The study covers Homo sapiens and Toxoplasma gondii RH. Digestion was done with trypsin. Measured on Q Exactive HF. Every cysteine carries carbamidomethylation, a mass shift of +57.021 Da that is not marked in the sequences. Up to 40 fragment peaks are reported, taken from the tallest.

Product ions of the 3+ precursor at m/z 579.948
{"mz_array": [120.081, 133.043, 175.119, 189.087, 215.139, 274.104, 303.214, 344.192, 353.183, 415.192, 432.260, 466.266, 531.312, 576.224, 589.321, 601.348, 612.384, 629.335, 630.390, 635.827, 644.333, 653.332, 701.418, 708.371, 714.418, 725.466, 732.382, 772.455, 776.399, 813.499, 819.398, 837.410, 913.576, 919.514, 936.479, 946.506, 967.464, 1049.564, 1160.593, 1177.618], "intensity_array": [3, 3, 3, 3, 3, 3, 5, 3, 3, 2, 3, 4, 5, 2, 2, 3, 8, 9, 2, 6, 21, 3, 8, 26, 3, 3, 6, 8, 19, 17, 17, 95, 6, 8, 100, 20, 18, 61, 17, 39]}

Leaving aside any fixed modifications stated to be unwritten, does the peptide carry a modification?
No, nothing to report.

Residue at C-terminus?
Arginine (R).

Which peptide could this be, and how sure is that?
#1 GGCSAQQLVEEFEKR, 0.99

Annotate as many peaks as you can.
175.119 y1 +R | 303.214 y2 +K | 432.260 y3 +E | 708.371 y5 +EF | 837.410 y6 +E | 936.479 y7 +V | 1049.564 y8 +L | 1177.618 y9 +Q | 589.321 y9(2+) | 653.332 y10(2+) +Q | 732.382 y12(2+) +SA | 819.398 y6-H2O | 1160.593 y9-NH3 | 644.333 y10-H2O(2+) | 415.192 int(SAQQ) | 120.081 imm(F) | 133.043 imm(C(cam))

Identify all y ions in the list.
y1, y2, y3, y5, y6, y7, y8, y9, y10 and y12.